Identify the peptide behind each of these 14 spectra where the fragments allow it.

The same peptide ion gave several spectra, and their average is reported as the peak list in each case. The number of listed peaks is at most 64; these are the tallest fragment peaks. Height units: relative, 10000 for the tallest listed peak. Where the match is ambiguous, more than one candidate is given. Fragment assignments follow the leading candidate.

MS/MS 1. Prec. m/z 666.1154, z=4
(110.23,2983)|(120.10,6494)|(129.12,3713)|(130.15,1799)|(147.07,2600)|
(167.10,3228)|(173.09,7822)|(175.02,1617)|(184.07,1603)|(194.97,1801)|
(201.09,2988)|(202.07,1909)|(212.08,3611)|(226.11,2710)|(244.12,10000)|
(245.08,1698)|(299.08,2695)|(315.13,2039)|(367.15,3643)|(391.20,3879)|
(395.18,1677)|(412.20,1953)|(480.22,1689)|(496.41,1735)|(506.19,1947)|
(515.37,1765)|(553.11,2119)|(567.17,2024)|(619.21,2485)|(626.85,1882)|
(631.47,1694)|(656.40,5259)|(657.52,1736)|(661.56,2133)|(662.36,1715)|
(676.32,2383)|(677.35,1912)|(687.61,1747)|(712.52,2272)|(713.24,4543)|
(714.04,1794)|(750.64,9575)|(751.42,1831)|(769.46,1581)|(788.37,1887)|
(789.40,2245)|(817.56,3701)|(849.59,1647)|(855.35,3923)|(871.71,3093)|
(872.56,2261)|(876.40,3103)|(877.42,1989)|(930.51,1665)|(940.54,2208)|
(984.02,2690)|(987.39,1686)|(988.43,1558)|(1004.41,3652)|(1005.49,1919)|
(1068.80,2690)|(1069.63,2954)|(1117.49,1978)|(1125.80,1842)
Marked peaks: 147.07 -> y1+, 244.12 -> y2+, 391.20 -> y3+, 506.19 -> y4+, 619.21 -> y5+, 676.32 -> y6+, 789.40 -> y7+, 876.40 -> y8+, 1005.49 -> y9+, 871.71 -> y16++, 940.54 -> y17++, 984.02 -> y18++, 656.40 -> y18+++, 1125.80 -> y21++, 817.56 -> y23+++, 212.08 -> b2+, 299.08 -> b3+, 412.20 -> b4+, 129.12 -> y1-H2O+, 226.11 -> y2-H2O+, 184.07 -> a2+, 395.18 -> b4-NH3+ or y7++, 713.24 -> y13++ or y20+++, 661.56 -> prec-H2O++++, 120.10 -> imm(F), 877.42 -> y8+ M+1
Rank 1: PNSILGLSHGFLLGHLQ(+0.98)SLGLDFPK
Confidence: 99%
Alternatives: none
Formula: C124H193N31O34

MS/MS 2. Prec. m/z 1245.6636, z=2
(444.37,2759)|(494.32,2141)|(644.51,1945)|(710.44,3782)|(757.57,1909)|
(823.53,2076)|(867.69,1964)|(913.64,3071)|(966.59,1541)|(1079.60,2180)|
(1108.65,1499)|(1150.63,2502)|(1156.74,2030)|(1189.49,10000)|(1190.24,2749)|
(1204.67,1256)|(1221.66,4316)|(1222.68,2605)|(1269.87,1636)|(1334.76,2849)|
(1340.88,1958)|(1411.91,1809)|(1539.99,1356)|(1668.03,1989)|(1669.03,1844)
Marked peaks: 444.37 -> y4+, 644.51 -> y6+, 757.57 -> y7+, 913.64 -> y9+, 1156.74 -> y11+, 1269.87 -> y12+, 1340.88 -> y13+, 1411.91 -> y14+, 1539.99 -> y15+, 1668.03 -> y17+, 1189.49 -> y24++, 823.53 -> b8+, 1079.60 -> b11+, 1150.63 -> b12+, 1221.66 -> b13+, 1334.76 -> b14+, 1204.67 -> b13-NH3+, 1222.68 -> b13+ M+1, 1669.03 -> y17+ M+1
Rank 1: LPPNANTDGAQAALQDGVLTVTVPK
Confidence: 90%
Alternatives: none
Formula: C108H180N30O37

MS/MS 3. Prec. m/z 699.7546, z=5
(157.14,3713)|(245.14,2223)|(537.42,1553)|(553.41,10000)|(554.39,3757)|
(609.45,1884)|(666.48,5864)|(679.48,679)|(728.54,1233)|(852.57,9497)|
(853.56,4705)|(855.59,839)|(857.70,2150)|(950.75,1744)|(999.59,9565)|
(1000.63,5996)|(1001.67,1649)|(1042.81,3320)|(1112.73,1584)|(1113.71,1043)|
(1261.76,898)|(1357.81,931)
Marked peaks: 553.41 -> y4+, 666.48 -> y5+, 852.57 -> y7+, 999.59 -> y8+, 1112.73 -> y9+, 857.70 -> y14++, 950.75 -> y24-H2O+++, 554.39 -> y4+ M+1, 853.56 -> y7+ M+1, 1000.63 -> y8+ M+1, 1113.71 -> y9+ M+1
Rank 1: LDALAGSHPIEVDINHVDEIDEIFDAISYRK
Confidence: 60%
Alternatives: none

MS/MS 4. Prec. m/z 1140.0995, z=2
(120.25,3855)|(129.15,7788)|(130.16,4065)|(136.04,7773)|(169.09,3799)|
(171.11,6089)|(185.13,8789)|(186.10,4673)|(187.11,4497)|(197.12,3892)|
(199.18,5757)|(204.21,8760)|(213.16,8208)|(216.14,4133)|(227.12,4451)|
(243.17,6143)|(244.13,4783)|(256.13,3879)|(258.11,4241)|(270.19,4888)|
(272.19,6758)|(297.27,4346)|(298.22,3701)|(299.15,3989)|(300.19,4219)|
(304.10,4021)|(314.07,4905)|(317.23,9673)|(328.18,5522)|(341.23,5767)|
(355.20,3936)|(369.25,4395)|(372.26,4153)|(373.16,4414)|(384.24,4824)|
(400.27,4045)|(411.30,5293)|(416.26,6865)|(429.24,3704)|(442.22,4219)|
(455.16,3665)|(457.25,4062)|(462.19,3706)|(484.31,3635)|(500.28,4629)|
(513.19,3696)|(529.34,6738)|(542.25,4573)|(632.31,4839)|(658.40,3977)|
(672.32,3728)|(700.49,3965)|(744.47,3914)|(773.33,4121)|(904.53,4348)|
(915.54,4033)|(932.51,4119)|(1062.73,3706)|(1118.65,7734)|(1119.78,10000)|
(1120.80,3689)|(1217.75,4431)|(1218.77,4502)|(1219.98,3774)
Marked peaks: 204.21 -> y2+, 317.23 -> y3+, 416.26 -> y4+, 529.34 -> y5+, 744.47 -> y7+, 1118.65 -> y11+, 1217.75 -> y12+, 213.16 -> b2+, 328.18 -> b3+, 429.24 -> b4+, 672.32 -> b7+, 915.54 -> b10+, 185.13 -> a2+, 300.19 -> a3+
Rank 1: LVDTN(+0.98)GAGDAFVGGFLSQLVLGK
Confidence: 99%
Alternatives: none
Formula: C103H163N25O33

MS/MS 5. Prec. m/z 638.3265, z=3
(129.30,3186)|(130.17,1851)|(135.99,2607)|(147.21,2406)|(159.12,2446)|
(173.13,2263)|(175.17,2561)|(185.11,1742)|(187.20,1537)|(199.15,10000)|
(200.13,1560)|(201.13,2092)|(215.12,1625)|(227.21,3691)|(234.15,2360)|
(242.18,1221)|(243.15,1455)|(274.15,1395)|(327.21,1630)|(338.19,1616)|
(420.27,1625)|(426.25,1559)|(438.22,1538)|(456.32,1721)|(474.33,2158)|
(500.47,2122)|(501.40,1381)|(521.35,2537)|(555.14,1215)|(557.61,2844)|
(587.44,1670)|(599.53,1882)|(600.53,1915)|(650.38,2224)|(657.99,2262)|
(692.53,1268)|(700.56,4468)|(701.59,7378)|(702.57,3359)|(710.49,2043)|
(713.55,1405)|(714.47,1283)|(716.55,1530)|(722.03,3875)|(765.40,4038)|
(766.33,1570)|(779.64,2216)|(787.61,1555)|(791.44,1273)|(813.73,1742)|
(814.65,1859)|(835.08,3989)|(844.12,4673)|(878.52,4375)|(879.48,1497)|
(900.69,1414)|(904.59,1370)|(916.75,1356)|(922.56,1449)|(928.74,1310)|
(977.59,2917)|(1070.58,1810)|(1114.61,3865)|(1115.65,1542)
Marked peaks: 147.21 -> y1+, 234.15 -> y2+, 420.27 -> y3+, 521.35 -> y4+, 650.38 -> y5+, 765.40 -> y6+, 878.52 -> y7+, 977.59 -> y8+, 1114.61 -> y9+, 657.99 -> y11++, 722.03 -> y13++, 779.64 -> y14++, 844.12 -> y15++, 900.69 -> y16++, 227.21 -> b2+, 700.56 -> b7+, 835.08 -> y15-H2O++, 199.15 -> a2+, 159.12 -> imm(W), 766.33 -> y6+ M+1, 879.48 -> y7+ M+1, 1115.65 -> y9+ M+1
Rank 1: LLEDGATVHVLN(+0.98)ETWSK
Confidence: 99%
Alternatives: none
Formula: C85H133N21O29

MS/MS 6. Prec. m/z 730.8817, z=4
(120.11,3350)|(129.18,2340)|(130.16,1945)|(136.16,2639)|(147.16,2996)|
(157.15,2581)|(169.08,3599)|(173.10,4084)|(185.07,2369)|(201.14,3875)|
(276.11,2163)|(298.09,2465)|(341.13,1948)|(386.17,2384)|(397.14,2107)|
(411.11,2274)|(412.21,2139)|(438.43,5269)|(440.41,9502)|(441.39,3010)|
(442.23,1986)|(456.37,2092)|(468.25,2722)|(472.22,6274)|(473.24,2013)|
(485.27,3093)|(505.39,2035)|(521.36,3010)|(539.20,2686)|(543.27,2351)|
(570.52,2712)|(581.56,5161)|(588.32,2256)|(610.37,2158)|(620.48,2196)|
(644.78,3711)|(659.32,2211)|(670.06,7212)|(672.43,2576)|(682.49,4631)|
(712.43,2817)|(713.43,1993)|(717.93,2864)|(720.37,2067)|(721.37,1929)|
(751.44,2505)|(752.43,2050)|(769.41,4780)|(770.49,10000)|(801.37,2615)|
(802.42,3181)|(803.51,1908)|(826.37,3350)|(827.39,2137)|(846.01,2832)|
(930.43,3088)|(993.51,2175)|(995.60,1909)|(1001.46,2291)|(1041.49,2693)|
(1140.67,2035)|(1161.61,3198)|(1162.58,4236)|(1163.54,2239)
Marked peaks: 147.16 -> y1+, 276.11 -> y2+, 472.22 -> y4+, 543.27 -> y5+, 672.43 -> y6+, 801.37 -> y7+, 930.43 -> y8+, 1001.46 -> y9+, 770.49 -> y17++, 802.42 -> b9+, 1041.49 -> b12+, 1140.67 -> b13+, 129.18 -> y1-H2O+, 682.49 -> b16-H2O++, 120.11 -> imm(F), 473.24 -> y4+ M+1, 803.51 -> b9+ M+1
Rank 1: LGVTAAAFAPAAVVAAPGAGGGAAAEEEAPVEK
Confidence: 90%
Alternatives: none
Formula: C129H206N34O43

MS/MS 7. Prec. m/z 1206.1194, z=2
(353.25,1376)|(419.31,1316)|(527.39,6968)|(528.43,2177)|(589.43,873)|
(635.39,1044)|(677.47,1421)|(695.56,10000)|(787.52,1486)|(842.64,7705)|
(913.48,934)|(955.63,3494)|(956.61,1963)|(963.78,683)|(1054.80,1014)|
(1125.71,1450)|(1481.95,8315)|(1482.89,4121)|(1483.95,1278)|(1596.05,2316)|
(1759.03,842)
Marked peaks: 527.39 -> y5+, 695.56 -> y7+, 842.64 -> y8+, 955.63 -> y9+, 1054.80 -> y10+, 1125.71 -> y11+, 1481.95 -> y15+, 1596.05 -> y16+, 1759.03 -> y17+, 419.31 -> b4+, 677.47 -> y7-H2O+, 635.39 -> b6-H2O+, 913.48 -> b8-NH3+, 528.43 -> y5+ M+1, 956.61 -> y9+ M+1, 1482.89 -> y15+ M+1
Rank 1: M(+15.99)SIASFYNPGSDAVIFPAPALVK
Confidence: 90%
Alternatives: none
Formula: C112H171N25O32S

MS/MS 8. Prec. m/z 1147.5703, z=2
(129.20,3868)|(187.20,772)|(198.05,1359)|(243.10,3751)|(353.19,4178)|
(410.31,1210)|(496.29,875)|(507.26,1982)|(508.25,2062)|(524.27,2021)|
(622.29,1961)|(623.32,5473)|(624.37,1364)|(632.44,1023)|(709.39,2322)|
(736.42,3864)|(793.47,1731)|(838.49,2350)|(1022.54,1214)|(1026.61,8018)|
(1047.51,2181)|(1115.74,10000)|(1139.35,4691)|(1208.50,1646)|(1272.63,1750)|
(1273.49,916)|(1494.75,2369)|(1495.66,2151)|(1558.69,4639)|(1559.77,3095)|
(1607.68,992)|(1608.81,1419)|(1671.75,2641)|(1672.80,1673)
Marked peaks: 508.25 -> y4+, 622.29 -> y5+, 709.39 -> y6+, 838.49 -> y7+, 1272.63 -> y11+, 1558.69 -> y15+, 1671.75 -> y16+, 1026.61 -> y20++, 243.10 -> b2+, 524.27 -> b5+, 623.32 -> b6+, 736.42 -> b7+, 793.47 -> b8+, 1022.54 -> b11+, 1672.80 -> b17+, 129.20 -> y1-H2O+, 507.26 -> b5-NH3+, 496.29 -> a5+, 1139.35 -> prec-NH3++, 624.37 -> b6+ M+1, 1273.49 -> y11+ M+1, 1559.77 -> y15+ M+1
Rank 1: NKPIAVIGGGDSAM(+15.99)EESNFLTK
Confidence: 90%
Alternatives: none
Formula: C98H160N26O35S

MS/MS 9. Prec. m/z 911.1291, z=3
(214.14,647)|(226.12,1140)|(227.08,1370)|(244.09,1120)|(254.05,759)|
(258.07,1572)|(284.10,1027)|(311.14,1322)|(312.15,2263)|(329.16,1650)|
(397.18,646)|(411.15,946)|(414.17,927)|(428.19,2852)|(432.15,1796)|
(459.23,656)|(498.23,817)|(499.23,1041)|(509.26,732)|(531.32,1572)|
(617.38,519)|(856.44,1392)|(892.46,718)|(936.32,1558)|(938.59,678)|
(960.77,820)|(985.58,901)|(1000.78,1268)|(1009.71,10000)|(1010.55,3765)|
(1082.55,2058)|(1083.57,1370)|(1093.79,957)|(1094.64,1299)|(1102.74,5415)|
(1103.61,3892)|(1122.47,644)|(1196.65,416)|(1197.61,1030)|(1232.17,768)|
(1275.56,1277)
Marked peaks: 432.15 -> y4+, 531.32 -> y5+, 856.44 -> y8+, 985.58 -> y9+, 1082.55 -> y10+, 1197.61 -> y11+, 1009.71 -> y19++, 1102.74 -> y20++, 428.19 -> b5+, 938.59 -> b18++, 414.17 -> y4-H2O+, 509.26 -> b6-H2O+, 329.16 -> a4+, 499.23 -> a6+, 1083.57 -> y10+ M+1
Rank 1: LGVSAVWPGWGHASEN(+0.98)PELPDVLTAK
Confidence: 90%
Alternatives: none
Formula: C125H187N31O38

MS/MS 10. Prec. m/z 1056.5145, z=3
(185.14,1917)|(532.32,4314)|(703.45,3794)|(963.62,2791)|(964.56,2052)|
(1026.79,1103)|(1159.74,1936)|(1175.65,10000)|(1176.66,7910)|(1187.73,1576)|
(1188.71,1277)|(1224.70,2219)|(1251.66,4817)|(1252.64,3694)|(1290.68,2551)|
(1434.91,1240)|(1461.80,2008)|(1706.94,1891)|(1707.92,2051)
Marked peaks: 703.45 -> y7+, 963.62 -> y9+, 1175.65 -> y11+, 1290.68 -> y12+, 1706.94 -> y16+, 1251.66 -> b10+, 1461.80 -> b12+, 964.56 -> y9+ M+1, 1252.64 -> b10+ M+1, 1707.92 -> y16+ M+1
Rank 1: QLRPYM(+15.99)ESMVPLPGVYDPDFIAANQGSR
Confidence: 55%
Alternatives: QLRPYMESM(+15.99)VPLPGVYDPDFIAANQGSR [35%]
The peaks do not settle the modification site.

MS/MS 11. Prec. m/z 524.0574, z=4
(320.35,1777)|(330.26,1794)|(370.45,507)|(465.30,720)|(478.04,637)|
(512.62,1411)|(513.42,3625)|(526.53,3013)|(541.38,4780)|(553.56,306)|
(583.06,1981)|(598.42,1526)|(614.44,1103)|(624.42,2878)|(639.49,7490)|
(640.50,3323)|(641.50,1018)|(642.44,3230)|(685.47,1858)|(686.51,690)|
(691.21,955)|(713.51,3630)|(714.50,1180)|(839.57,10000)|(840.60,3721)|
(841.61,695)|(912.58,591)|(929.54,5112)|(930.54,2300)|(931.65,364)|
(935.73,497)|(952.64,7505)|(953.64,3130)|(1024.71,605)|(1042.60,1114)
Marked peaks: 639.49 -> y5+, 320.35 -> y5++, 839.57 -> y7+, 952.64 -> y8+, 526.53 -> y9++, 583.06 -> y10++, 691.21 -> y12++, 541.38 -> b5+, 642.44 -> b6+, 713.51 -> b7+, 929.54 -> b9+, 465.30 -> b9++, 1042.60 -> b10+, 935.73 -> y8-NH3+, 624.42 -> b6-H2O+, 1024.71 -> b10-H2O+, 614.44 -> a6+, 685.47 -> a7+, 714.50 -> b7+ M+1, 840.60 -> y7+ M+1, 930.54 -> b9+ M+1, 953.64 -> y8+ M+1
Rank 1: LRDGVTATDLVLTVTHILR
Confidence: 99%
Alternatives: none
Formula: C92H161N27O28

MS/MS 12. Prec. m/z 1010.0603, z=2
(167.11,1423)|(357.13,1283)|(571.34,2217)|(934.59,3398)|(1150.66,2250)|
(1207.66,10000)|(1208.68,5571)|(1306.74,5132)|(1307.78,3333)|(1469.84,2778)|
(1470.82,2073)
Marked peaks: 571.34 -> y5+, 934.59 -> y8+, 1150.66 -> y10+, 1207.66 -> y11+, 1306.74 -> y12+, 1469.84 -> y13+, 1208.68 -> y11+ M+1, 1307.78 -> y12+ M+1, 1470.82 -> y13+ M+1
Rank 1: QLGHNYVGSEHLLLGLLR
Confidence: 90%
Alternatives: none
Formula: C91H147N27O25

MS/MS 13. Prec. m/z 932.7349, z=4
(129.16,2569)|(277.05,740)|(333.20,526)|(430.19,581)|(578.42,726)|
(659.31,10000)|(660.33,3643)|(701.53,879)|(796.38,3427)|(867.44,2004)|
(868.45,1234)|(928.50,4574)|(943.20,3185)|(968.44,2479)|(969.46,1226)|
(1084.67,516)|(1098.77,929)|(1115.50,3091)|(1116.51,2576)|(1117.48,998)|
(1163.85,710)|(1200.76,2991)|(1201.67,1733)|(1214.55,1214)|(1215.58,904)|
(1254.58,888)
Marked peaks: 333.20 -> y3+, 659.31 -> y6+, 796.38 -> y7+, 867.44 -> y8+, 968.44 -> y9+, 1115.50 -> y10+, 1214.55 -> y11+, 943.20 -> y17++, 1163.85 -> y21++, 578.42 -> b11++, 1254.58 -> b12+, 701.53 -> b13++, 928.50 -> prec-H2O++++, 660.33 -> y6+ M+1, 868.45 -> y8+ M+1, 969.46 -> y9+ M+1, 1116.51 -> y10+ M+1, 1215.58 -> y11+ M+1
Rank 1: LVSEVGKSPEEVFEALKN(+0.98)QTVDLVFTAHPTQSAR
Confidence: 50%
Alternatives: LVSEVGKSPEEVFEALKNQ(+0.98)TVDLVFTAHPTQSAR [35%]
The peaks do not settle the modification site.

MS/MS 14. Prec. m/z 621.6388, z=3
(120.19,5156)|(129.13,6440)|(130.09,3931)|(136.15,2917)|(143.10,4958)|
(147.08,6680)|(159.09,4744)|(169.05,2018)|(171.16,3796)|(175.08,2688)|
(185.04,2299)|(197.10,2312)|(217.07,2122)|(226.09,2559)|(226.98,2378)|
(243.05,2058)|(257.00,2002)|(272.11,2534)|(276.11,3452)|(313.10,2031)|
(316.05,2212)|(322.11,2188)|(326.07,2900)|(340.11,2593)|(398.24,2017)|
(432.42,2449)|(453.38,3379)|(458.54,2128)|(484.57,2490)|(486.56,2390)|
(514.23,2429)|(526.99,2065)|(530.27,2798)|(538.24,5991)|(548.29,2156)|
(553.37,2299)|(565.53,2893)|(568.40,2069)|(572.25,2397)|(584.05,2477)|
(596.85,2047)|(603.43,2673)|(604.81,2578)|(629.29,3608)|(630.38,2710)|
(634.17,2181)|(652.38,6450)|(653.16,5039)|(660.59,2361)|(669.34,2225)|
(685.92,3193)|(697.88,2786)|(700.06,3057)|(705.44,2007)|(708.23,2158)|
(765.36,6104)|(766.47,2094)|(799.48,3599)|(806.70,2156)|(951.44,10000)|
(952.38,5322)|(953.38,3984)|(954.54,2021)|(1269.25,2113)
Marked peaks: 147.08 -> y1+, 276.11 -> y2+, 538.24 -> y4+, 652.38 -> y5+, 765.36 -> y6+, 951.44 -> y8+, 272.11 -> b3+, 530.27 -> b5+, 629.29 -> b6+, 799.48 -> b8+, 129.13 -> y1-H2O+, 120.19 -> imm(F), 766.47 -> y6+ M+1, 952.38 -> y8+ M+1
Rank 1: N(+0.98)GVEEVLGLGELNDFEK
Confidence: 99%
Alternatives: none
Formula: C81H127N19O31

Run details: Organism: Zea mays. Fragmentation: HCD. Fragments were measured at unit resolution, so match them within 0.5 m/z.